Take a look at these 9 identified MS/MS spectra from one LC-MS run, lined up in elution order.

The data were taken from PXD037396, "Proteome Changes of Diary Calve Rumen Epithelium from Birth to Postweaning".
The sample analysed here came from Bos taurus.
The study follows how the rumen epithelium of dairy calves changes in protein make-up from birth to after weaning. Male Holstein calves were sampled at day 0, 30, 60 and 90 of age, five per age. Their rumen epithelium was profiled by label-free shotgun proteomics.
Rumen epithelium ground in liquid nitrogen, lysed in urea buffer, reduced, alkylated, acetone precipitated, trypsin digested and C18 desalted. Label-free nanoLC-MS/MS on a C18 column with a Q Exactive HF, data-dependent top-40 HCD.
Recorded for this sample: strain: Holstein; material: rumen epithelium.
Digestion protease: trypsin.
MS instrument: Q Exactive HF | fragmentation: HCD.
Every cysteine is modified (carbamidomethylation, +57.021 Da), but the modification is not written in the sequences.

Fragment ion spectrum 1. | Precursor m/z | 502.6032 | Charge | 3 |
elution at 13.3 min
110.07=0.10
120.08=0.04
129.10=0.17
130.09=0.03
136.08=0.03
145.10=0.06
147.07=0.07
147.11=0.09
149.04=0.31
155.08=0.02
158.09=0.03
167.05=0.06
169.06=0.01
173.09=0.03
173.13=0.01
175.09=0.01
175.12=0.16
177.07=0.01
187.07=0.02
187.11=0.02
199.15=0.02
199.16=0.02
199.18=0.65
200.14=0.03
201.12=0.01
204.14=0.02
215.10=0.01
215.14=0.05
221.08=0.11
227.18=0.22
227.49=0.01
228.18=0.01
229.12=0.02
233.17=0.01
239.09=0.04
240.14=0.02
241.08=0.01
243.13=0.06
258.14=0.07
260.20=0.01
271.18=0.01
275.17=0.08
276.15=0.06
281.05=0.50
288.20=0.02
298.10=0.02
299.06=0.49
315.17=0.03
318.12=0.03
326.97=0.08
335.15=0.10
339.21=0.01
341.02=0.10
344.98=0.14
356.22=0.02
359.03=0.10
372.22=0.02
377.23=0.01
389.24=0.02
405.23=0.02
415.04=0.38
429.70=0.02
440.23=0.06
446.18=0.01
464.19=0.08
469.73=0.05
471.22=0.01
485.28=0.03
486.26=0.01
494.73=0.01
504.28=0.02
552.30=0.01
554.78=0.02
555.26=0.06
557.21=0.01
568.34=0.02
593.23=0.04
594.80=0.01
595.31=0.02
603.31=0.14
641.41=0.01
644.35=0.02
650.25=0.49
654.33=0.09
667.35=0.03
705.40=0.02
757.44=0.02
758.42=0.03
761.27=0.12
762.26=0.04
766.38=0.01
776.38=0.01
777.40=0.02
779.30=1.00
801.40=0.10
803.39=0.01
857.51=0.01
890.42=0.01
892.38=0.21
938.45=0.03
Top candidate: TAKPGLHFVDQHR (highly likely, 90%)
Explained intensity: 14%
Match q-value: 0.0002
From protein: Apoptosis-associated speck-like protein containing a CARD (PYCARD, Q8HXK9)
Peaks accounted for:
- 175.12: y1+
- 603.31: y10++
- 801.40: y6+
- 110.07: imm(H)
- 654.33: y5+
- 555.26: y4+
- 145.10: a2+
- 440.23: y3+
- 469.73: y7++
- 120.08: imm(F)
- 173.09: b2+
- 667.35: y11++
- 158.09: y1-NH3+
- 938.45: y7+
- 155.08: b2-H2O+
- 705.40: b7+
- 554.78: y9++
- 568.34: b6+
- 595.31: y10-NH3++ isotope
- 594.80: y10-NH3++
Likely also present: LLEGEECR (2+), giving b2+ 227.18, y2+ 335.15, b3+ 356.22, y3+ 464.19, y4+ 593.23, y5+ 650.25, y6+ 779.30, y7+ 892.38

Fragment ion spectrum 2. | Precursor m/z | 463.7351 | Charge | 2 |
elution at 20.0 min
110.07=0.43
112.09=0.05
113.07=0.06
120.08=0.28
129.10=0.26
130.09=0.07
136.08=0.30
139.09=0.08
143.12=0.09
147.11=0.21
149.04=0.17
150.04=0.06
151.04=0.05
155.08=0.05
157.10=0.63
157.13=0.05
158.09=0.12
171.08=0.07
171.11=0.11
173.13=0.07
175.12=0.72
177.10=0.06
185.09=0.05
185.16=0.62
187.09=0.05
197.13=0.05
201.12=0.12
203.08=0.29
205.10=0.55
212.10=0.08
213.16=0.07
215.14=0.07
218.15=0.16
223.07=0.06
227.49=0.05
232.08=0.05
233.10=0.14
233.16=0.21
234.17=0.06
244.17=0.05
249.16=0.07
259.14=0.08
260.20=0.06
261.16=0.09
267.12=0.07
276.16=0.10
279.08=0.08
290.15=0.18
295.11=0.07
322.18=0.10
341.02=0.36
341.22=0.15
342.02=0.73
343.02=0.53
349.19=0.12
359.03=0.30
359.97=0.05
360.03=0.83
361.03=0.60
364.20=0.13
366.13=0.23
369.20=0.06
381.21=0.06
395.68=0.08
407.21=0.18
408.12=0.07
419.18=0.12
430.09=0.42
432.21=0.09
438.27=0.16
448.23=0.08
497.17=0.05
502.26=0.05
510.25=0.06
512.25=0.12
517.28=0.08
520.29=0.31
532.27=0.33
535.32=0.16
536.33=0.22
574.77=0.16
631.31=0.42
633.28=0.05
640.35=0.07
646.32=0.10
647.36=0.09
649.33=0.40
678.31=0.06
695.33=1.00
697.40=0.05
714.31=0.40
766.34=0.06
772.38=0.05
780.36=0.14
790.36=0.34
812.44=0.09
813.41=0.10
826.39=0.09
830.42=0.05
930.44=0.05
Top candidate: LVSDYMAK (highly likely, 90%)
Explained intensity: 14%
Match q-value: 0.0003
From protein: Alcohol dehydrogenase 6 (class V) (ADH6, A0ABI0P400)
Peaks accounted for:
- 185.16: a2+
- 714.31: y6+
- 136.08: imm(Y)
- 129.10: y1-H2O+
- 147.11: y1+
- 218.15: y2+
- 780.36: b7+
- 512.25: y4+
- 201.12: y2-NH3+
- 349.19: y3+
- 213.16: b2+
- 130.09: y1-NH3+

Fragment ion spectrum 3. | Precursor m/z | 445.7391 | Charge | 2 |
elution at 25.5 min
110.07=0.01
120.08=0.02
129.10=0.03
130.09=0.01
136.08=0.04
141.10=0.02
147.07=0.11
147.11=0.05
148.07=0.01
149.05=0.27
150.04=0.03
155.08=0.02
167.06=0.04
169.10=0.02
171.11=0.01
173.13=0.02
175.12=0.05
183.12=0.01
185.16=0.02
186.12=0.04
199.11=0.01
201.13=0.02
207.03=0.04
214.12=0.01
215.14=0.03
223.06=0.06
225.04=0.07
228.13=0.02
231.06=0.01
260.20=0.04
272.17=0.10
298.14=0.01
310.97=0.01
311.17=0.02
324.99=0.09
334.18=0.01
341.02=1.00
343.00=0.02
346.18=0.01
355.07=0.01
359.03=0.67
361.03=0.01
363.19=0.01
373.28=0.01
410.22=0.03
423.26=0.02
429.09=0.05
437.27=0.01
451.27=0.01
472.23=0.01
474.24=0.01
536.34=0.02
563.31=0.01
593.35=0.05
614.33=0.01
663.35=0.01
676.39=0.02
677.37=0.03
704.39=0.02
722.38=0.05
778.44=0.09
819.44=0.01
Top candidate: APEASFLR (highly likely, 90%)
Explained intensity: 7%
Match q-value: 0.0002
From protein: Multidrug resistance-associated protein 1 (ABCC3, F1N3Y6)
Peaks accounted for:
- 175.12: y1+
- 722.38: y6+
- 593.35: y5+
- 410.22: y7++
- 120.08: imm(F)
- 169.10: b2+
- 141.10: a2+
- 819.44: y7+
- 298.14: b3+

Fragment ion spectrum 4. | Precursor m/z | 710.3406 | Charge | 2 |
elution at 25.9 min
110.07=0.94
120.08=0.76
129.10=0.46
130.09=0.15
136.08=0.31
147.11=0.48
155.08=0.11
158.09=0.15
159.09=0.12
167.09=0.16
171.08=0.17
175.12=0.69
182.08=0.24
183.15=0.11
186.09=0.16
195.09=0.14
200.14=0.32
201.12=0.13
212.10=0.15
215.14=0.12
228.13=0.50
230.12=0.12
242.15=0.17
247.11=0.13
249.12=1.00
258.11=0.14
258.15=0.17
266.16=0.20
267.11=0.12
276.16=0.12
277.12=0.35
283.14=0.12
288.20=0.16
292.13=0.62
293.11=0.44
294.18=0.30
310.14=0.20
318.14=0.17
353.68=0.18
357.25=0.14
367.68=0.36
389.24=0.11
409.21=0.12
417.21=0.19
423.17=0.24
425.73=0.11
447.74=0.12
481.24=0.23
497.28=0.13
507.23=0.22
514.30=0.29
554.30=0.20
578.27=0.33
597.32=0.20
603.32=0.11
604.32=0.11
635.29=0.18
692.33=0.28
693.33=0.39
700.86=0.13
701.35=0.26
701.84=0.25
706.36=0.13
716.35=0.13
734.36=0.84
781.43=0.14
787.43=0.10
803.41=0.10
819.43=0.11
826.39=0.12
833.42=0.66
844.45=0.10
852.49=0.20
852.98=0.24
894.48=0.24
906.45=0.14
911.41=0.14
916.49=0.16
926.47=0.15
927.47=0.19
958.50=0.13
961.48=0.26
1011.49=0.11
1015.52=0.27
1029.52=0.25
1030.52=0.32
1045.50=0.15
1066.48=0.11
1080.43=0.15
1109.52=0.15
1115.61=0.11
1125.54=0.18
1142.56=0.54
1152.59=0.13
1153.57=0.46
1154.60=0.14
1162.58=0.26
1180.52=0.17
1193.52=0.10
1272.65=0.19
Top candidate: QEFGGGGSSVPLER (highly likely, 90%)
Explained intensity: 15%
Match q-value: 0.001
From protein: ADAMTS like 4 (ADAMTSL4, F1MXR3)
Peaks accounted for:
- 120.08: imm(F)
- 175.12: y1+
- 514.30: y4+
- 1015.52: y11+
- 1162.58: y12+
- 701.35: prec-H2O++
- 701.84: prec-NH3++
- 158.09: y1-NH3+
- 258.11: b2+
- 958.50: y10+
- 230.12: a2+
- 787.43: y7+
- 844.45: y8+

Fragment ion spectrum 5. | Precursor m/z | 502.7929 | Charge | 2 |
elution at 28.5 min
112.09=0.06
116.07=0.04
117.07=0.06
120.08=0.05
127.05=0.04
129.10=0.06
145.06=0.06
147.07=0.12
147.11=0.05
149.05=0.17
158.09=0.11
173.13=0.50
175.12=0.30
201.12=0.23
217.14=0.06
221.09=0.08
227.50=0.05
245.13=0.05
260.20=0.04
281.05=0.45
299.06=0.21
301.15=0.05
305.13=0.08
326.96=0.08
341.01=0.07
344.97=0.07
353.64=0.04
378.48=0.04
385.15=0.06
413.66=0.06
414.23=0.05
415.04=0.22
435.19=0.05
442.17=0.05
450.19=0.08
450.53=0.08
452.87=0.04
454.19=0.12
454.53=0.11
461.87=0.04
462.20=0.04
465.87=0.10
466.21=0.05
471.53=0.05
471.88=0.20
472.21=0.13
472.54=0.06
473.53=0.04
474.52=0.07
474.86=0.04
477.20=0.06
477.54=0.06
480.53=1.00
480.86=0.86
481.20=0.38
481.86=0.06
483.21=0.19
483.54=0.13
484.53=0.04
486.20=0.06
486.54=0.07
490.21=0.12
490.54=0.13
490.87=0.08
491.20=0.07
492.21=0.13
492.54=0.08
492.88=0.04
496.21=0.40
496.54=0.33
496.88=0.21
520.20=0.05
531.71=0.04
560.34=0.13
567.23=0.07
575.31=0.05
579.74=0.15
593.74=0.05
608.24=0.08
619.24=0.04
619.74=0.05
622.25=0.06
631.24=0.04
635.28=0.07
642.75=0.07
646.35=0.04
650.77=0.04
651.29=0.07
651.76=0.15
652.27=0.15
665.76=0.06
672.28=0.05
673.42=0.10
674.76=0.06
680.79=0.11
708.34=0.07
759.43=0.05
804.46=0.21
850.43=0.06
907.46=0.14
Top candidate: TVMLGTAAIK (highly likely, 90%)
Explained intensity: 11%
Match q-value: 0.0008
From protein: Ras-related protein Rab-25 (RAB25, Q58DW6)
Peaks accounted for:
- 173.13: a2+
- 201.12: b2+
- 804.46: y8+
- 560.34: y6+
- 673.42: y7+
- 129.10: y1-H2O+
- 147.11: y1+
- 260.20: y2+

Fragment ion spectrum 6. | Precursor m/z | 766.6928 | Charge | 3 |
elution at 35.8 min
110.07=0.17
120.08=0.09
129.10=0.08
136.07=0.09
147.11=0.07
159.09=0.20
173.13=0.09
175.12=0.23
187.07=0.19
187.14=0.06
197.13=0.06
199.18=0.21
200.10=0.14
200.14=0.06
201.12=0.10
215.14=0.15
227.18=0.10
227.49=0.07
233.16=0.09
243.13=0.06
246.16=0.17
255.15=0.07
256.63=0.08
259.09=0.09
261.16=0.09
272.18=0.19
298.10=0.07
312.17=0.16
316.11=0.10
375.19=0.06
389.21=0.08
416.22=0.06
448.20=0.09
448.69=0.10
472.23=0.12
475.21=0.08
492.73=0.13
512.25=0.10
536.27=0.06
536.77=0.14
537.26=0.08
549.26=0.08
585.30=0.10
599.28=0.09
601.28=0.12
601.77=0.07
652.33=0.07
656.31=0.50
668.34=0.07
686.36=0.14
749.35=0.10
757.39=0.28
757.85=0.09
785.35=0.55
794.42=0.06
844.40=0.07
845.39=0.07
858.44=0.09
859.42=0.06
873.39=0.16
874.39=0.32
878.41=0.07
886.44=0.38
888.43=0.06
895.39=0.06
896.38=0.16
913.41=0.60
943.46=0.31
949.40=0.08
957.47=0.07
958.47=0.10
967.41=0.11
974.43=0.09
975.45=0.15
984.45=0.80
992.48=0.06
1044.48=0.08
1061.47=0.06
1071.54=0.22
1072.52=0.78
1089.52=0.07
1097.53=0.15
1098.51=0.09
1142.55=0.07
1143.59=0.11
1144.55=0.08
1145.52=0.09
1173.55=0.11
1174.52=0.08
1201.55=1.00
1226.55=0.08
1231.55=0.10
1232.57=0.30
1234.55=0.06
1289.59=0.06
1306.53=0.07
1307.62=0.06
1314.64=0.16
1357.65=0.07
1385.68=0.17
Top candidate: RWELTAEGEEIAQEGSHEAR (almost certain, 99%)
Explained intensity: 55%
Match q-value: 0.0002
From protein: Phenylalanine--tRNA ligase alpha subunit (FARSA, A7MBD4)
Peaks accounted for:
- 1201.55: b10+
- 984.45: y9+
- 913.41: y8+
- 785.35: y7+
- 656.31: y6+
- 886.44: b7+
- 943.46: b8+
- 757.39: b6+
- 175.12: y1+
- 159.09: imm(W)
- 187.07: int EG
- 1385.68: b12+
- 110.07: imm(H)
- 246.16: y2+
- 896.38: y8-NH3+
- 1314.64: b11+
- 215.14: int LT
- 1097.53: y10+
- 200.10: int AQ
- 686.36: b5+
- 492.73: y9++
- 472.23: b3+
- 601.28: b10++
- 1173.55: a10+
- 967.41: y9-NH3+
- 448.69: y8-NH3++
- 585.30: b4+
- 512.25: y4+
- 448.20: y8-H2O++
- 599.28: y5+
- 259.09: int EE
- 256.63: y4++
- 1226.55: y11+
- 668.34: b5-H2O+
- 375.19: y3+
- 895.39: y8-H2O+
- 187.14: int LT-CO
- 197.13: int LT-H2O
- 243.13: int EL

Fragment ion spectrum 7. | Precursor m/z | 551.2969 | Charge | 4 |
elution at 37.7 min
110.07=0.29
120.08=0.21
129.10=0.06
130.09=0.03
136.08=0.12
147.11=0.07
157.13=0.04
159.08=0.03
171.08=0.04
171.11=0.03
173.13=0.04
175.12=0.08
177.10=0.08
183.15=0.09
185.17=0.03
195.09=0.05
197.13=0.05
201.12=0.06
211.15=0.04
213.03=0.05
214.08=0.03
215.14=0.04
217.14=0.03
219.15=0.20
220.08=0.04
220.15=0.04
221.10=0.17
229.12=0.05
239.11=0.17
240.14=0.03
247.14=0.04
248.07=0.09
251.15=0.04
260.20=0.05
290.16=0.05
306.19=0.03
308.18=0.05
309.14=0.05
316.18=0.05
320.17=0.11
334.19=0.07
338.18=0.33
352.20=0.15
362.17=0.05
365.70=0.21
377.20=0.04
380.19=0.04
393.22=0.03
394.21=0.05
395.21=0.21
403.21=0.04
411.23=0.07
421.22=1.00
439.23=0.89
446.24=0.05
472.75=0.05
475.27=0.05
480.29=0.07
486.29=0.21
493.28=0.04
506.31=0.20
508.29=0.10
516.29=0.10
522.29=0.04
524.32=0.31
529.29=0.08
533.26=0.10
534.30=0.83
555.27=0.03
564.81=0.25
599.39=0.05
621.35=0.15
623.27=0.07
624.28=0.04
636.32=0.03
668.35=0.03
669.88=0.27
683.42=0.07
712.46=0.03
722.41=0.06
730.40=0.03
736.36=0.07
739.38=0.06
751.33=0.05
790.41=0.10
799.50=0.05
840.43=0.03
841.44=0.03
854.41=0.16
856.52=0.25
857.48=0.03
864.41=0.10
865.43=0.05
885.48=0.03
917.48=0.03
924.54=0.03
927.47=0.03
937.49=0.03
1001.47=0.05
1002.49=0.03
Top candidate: LDAGHELQPLAIVDQRPSSR (almost certain, 99%)
Explained intensity: 17%
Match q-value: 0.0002
From protein: Gap junction alpha-1 protein (GJA1, P18246)
Peaks accounted for:
- 110.07: imm(H)
- 669.88: y12++
- 564.81: y10++
- 365.70: y6++
- 621.35: y11++
- 864.41: b8+
- 529.29: y9++
- 175.12: y1+
- 736.36: b7+
- 623.27: b6+
- 201.12: a2+
- 472.75: y8++
- 229.12: b2+
- 730.40: y6+
- 927.47: y8-NH3+

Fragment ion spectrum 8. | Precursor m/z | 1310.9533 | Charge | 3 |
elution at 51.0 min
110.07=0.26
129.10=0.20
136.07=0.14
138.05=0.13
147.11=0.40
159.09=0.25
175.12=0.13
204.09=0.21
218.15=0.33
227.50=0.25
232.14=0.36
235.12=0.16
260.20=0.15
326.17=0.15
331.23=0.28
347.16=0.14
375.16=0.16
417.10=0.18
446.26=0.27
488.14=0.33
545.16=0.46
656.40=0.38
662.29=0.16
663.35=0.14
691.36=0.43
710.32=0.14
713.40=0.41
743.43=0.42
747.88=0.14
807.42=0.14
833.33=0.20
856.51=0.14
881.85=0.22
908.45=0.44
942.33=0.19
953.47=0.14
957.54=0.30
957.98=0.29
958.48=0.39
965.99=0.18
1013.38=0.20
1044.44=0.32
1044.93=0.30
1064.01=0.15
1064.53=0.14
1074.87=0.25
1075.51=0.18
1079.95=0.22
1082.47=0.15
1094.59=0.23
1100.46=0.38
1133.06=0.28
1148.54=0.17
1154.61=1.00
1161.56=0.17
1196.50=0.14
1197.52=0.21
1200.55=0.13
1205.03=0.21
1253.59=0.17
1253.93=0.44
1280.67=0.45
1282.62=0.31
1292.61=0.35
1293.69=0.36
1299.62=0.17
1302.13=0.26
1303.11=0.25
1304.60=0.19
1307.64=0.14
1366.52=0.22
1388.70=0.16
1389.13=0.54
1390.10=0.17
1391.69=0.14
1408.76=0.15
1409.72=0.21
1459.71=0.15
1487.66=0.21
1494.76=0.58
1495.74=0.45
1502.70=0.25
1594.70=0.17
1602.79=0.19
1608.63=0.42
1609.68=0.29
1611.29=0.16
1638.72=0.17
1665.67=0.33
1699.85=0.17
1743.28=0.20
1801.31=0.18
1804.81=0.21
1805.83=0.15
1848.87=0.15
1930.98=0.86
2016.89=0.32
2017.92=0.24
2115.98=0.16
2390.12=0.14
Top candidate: ATPYNYPVPLRDDGNMPDVPSHPQDPQGPSLEWLK (highly likely, 90%)
Explained intensity: 29%
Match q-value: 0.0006
Peaks accounted for:
- 1154.61: y10+
- 1494.76: y13+
- 1389.13: b25++
- 908.45: y16++
- 1253.93: y33+++ isotope
- 147.11: y1+
- 958.48: y17++ isotope
- 2016.89: b18+
- 957.98: y17++
- 110.07: imm(H)
- 1502.70: b13+
- 159.09: imm(W)
- 1804.81: b16+
- 1743.28: b32++
- 129.10: y1-H2O+
- 1602.79: y29-NH3++
- 1253.59: y33+++
- 1611.29: y29++
- 375.16: int PYN
- 2115.98: b19+
- 260.20: y2+
- 1064.01: y19++
- 747.88: y13++
- 807.42: y14-H2O++
- 710.32: b6+
- 136.07: imm(Y)

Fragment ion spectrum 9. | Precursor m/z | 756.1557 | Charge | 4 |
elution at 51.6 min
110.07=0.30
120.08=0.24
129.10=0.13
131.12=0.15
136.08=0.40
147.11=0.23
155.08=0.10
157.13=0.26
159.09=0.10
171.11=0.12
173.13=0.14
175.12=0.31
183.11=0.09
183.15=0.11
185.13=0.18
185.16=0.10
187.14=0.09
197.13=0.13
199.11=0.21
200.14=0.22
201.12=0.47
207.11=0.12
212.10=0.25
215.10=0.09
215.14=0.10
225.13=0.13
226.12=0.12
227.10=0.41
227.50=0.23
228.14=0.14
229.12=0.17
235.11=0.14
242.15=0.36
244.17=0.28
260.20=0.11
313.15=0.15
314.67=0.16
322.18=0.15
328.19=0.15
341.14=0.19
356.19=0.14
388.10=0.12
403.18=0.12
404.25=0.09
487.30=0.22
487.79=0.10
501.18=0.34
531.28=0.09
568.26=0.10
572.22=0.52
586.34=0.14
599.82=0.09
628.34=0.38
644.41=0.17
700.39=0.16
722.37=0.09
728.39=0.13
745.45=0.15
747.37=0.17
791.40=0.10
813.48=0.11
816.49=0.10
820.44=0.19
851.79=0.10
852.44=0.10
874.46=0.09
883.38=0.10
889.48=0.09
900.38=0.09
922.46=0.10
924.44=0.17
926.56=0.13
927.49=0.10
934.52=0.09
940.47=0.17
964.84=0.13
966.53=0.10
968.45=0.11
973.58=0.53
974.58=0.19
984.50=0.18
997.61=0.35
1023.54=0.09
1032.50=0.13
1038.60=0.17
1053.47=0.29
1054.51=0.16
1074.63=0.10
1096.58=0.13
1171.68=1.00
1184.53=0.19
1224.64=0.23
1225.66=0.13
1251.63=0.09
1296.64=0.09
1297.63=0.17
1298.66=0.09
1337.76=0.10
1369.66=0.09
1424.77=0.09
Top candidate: IQNIGEQGHISLLGHSLGAYISTLDKEK (highly likely, 90%)
Explained intensity: 17%
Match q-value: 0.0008
From protein: Pyridoxal-dependent decarboxylase domain-containing protein 1 (PDXDC1, A7MBC2)
Peaks accounted for:
- 136.08: imm(Y)
- 242.15: b2+
- 110.07: imm(H)
- 147.11: y1+
- 1224.64: y11+
- 820.44: y7+
- 356.19: b3+
- 1096.58: y9+
- 129.10: y1-H2O+
- 225.13: b2-NH3+
- 1337.76: y12+
- 966.53: y18++
- 851.79: y24+++
- 927.49: y26+++
- 722.37: b14-NH3++
- 889.48: y25+++
- 404.25: y3+
- 1424.77: y13+